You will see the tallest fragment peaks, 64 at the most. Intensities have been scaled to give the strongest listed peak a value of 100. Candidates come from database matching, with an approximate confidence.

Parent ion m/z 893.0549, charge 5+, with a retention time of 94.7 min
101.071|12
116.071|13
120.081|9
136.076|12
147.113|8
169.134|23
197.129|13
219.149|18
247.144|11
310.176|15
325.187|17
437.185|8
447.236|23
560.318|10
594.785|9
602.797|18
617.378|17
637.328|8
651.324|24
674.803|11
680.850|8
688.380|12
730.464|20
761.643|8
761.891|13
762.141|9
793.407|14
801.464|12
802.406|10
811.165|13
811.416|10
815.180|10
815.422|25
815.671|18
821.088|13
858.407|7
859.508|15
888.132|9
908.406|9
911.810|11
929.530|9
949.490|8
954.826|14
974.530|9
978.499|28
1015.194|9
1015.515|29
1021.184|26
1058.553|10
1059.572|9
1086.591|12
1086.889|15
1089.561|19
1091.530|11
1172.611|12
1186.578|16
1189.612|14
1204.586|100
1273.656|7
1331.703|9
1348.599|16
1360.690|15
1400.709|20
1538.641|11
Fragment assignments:
147.113 → y1 +K
310.176 → y2 +Y
447.236 → y3 +H
560.318 → y4 +I
688.380 → y5 +Q
801.464 → y6 +L
929.530 → y7 +Q
1172.611 → y9 +NE
1273.656 → y10 +T
637.328 → y10++
1360.690 → y11 +S
680.850 → y11++
888.132 → y22+++
911.810 → y23+++ +A
954.826 → y24+++ +E
978.499 → y25+++ +A
1021.184 → y26+++ +Q
617.378 → b5
730.464 → b6 +L
859.508 → b7 +E
974.530 → b8 +D
1089.561 → b9 +D
1204.586 → b10 +D
602.797 → b10++
651.324 → b11++ +P
1400.709 → b12 +V
219.149 → b4-NH3++
1186.578 → b10-H2O
169.134 → int. PV-CO
197.129 → int. PV
325.187 → int. PVQ
101.071 → imm(Q)
136.076 → imm(Y)
Hits:
1. IARLYLEDDDPVQAEAYINRASLLQNESTNEQLQIHYK	99%
Modifications: none
Formula: C195H306N54O66
Error: +3.0 ppm
Share of listed intensity explained: 61%
Bonds covered: 22 of 37
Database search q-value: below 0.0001
Source protein: COP9 signalosome complex subunit 4 (Cops4, O88544)
Location: 151-188
Protein's organism: Mus musculus
Observed mass: 4460.238 Da

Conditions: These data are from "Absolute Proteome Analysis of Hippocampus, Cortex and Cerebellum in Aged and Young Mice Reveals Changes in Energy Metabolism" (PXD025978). The sample was prepared from Mus musculus. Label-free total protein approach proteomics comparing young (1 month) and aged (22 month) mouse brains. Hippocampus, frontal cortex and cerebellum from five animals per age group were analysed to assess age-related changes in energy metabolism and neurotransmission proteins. Experimental condition: strain: C57BL/10J; extract: SDS lysate, MED FASP LysC and trypsin digest. Protease for the digest: trypsin. Spectra were acquired by HCD fragmentation; the instrument was Q Exactive HF.